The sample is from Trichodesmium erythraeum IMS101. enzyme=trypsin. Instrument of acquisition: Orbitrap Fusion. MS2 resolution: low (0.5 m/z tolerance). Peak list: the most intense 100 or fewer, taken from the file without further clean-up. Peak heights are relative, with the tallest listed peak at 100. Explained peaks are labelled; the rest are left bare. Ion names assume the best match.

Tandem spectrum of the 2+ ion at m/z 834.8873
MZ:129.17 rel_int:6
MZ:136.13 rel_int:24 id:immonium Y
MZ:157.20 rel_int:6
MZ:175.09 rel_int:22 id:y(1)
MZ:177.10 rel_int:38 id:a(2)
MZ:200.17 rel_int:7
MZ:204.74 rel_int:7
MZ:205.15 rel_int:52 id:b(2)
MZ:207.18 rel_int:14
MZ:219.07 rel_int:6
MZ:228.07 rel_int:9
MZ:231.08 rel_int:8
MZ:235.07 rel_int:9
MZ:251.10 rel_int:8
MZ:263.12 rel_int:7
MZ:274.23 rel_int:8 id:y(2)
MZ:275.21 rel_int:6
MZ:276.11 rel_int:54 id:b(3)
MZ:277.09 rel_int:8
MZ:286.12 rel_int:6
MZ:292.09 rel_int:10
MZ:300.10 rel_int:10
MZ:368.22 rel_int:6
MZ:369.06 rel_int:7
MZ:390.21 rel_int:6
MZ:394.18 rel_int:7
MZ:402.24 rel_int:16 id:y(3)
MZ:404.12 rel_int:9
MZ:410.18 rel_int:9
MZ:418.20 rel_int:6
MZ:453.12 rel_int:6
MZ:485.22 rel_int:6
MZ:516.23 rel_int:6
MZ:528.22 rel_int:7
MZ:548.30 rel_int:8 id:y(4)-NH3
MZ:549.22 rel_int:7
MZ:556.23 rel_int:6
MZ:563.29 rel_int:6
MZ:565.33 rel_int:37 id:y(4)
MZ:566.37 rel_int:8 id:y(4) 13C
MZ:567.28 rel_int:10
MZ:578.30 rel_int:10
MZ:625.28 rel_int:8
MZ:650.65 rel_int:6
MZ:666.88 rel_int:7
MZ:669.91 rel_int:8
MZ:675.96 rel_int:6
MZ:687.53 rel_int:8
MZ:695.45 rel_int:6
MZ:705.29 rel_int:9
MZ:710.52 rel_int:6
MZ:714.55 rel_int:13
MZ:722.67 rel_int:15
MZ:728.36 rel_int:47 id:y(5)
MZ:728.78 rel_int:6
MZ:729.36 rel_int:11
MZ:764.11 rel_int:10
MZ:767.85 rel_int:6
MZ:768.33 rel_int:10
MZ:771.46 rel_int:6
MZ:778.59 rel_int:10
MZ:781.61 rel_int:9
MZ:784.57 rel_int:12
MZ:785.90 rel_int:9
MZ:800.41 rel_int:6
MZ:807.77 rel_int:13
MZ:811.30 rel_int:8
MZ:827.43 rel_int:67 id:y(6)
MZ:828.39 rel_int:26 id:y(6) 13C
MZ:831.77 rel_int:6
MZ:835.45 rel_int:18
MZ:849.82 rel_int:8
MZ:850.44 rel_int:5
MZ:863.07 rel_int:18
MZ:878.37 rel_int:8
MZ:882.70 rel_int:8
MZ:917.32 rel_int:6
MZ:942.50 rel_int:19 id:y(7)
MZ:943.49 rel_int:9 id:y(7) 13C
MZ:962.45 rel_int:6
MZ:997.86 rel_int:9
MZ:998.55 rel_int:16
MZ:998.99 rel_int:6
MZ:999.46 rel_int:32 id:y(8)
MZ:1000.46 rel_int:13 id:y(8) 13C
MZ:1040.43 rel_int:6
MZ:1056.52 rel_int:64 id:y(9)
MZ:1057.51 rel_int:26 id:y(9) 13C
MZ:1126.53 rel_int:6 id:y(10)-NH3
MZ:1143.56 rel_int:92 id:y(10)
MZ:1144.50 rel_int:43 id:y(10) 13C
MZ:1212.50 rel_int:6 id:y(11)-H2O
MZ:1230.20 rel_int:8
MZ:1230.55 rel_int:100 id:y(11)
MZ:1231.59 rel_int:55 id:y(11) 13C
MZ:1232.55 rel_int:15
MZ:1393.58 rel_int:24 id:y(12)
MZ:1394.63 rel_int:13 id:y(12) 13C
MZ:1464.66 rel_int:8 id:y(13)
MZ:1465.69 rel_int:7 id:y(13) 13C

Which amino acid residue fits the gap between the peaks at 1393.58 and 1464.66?
The separation is 71.08, consistent with alanine (A) at residue mass 71.04.

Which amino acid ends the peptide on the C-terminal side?
That is arginine (R).

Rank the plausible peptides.
GFAYSSGGDVYYQVR, 99%

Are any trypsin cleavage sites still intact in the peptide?
No missed cleavages.

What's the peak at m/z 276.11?
m/z: 276.11 | Ion: b(3) | Description: the first 3 residues (GFA), charge 1+